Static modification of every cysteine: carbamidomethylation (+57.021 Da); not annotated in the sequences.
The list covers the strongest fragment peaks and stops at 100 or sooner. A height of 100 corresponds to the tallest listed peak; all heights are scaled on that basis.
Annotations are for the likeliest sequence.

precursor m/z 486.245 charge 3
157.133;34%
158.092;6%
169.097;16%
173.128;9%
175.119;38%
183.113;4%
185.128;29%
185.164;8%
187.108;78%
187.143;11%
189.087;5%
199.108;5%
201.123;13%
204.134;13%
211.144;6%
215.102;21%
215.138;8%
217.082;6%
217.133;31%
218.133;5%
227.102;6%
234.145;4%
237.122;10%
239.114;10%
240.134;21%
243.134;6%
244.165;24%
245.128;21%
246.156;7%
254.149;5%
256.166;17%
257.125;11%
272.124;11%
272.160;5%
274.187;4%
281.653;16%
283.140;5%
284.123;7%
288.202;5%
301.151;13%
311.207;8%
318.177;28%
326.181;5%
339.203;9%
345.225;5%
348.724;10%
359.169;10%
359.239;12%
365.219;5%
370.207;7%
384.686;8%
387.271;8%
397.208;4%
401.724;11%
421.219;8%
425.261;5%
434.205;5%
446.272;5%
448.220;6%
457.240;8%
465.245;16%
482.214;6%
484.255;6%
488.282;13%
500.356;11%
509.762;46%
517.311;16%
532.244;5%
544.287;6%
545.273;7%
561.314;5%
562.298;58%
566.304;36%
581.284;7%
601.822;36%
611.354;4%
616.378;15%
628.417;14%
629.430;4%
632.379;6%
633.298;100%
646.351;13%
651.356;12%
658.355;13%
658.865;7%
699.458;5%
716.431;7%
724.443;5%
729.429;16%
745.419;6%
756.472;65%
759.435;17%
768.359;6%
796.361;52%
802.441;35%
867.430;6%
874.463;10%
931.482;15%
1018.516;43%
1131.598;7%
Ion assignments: b(5) = 633.298; y(2)-NH3 = 187.108; y(5) = 562.298; b(6) = 796.361; y(3) = 318.177; y(4) = 465.245; y(5)++ = 281.653; y(3)-NH3 = 301.151; y(2) = 204.134; internal-PFN = 359.169; a(2) = 237.122; b(3) = 421.219; y(5)-NH3 = 545.273; b(7)++ = 448.220
Plausible peptides:
  TYRPDYVPFNGK (0.99)
Modifications: none; Chemical formula: C68H97N17O19; Calculated mass: 1455.7147 Da; Matched intensity: 28%; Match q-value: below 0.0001; Protein match: Soluble pyridine nucleotide transhydrogenase (sthA, Q5LLU3); Measured neutral mass: 1455.713 Da
Likely interfering peptide: AALALSEGEKEALR [z=3] - y(1) = 175.119; b(3) = 256.166; y(2) = 288.202; y(3) = 359.239; y(4) = 488.282; y(5) = 616.378; y(6) = 745.419; y(7) = 802.441; y(8) = 931.482; y(9) = 1018.516; y(10) = 1131.598

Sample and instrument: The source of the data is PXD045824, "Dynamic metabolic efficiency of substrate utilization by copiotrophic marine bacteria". The study covers Alteromonas macleodii and Ruegeria pomeroyi DSS-3. The sample: strain: DSS-3; material: cells; medium: glucose + acetate. enzyme=trypsin. Mass spectrometer: Orbitrap Fusion.